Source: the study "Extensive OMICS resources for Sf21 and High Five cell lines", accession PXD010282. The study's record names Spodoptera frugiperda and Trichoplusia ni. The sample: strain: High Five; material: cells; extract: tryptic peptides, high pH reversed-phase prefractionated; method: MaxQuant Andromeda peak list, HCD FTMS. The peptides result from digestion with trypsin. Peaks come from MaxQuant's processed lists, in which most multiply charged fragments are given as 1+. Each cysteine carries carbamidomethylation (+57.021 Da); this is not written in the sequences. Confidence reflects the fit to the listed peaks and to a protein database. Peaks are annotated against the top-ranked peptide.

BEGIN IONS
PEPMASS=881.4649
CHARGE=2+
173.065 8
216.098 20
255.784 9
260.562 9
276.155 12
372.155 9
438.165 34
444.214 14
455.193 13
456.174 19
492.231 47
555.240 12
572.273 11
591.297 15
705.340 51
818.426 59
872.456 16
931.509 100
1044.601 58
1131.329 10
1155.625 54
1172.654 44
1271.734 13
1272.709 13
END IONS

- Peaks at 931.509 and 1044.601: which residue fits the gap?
  With a residue mass of 113.084, leucine or isoleucine (L/I) matches the gap of 113.092.

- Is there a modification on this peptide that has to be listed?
  None to report.

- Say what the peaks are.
  276.155 y2; 492.231 y4; 591.297 y5; 705.340 y6; 818.426 y7; 931.509 y8; 1044.601 y9; 1172.654 y10; 1271.734 y11; 216.098 b2; 1155.625 y10-NH3; 372.155 b4-H2O; 572.273 b6-H2O; 872.456 prec-H2O++

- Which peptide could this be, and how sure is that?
  QSSSTVQLLINVSEEK (confidence 0.99)